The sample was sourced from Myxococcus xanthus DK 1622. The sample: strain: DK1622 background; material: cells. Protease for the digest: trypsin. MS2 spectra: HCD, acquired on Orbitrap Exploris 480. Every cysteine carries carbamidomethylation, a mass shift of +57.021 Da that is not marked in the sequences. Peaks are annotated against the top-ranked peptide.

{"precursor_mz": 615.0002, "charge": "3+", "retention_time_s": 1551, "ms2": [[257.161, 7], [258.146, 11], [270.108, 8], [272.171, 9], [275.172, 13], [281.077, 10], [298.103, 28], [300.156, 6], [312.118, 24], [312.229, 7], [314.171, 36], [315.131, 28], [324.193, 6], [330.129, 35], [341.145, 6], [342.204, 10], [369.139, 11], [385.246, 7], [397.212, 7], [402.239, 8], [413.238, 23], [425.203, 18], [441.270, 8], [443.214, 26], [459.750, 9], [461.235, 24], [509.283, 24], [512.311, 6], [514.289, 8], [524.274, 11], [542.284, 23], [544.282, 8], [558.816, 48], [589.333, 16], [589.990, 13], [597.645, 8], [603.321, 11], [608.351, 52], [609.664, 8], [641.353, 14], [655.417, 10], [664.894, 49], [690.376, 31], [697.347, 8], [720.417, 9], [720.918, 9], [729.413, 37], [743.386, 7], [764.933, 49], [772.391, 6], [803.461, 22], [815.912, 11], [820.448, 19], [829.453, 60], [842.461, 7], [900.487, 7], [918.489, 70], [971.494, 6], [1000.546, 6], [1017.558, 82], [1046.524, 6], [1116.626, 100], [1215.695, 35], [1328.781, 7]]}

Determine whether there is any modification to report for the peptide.
Nope.

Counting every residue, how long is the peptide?
It has 17 residues.

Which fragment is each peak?
275.172: y2 +QK, 461.235: y4 +GE, 589.333: y5 +K, 690.376: y6 +T, 803.461: y7 +L, 402.239: y7++, 918.489: y8 +D, 459.750: y8++, 1017.558: y9 +V, 509.283: y9++, 1116.626: y10 +V, 558.816: y10++, 1215.695: y11 +V, 608.351: y11++, 1328.781: y12 +L, 664.894: y12++, 729.413: y13++ +E, 764.933: y14++ +A, 829.453: y15++ +E, 315.131: b3 +GQE, 257.161: y2-H2O, 258.146: y2-NH3, 900.487: y8-H2O, 820.448: y15-H2O++, 298.103: b3-NH3, 369.139: b4-NH3, 312.118: int. EAE-H2O, 312.229: int. LVV, 314.171: int. AEL, 324.193: int. ELV-H2O, 330.129: int. EAE, 342.204: int. ELV, 413.238: int. AELV, 441.270: int. ELVV, 443.214: int. EAEL

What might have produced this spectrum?
GQEAELVVVDLTKGEQK
Confidence in the match: 0.99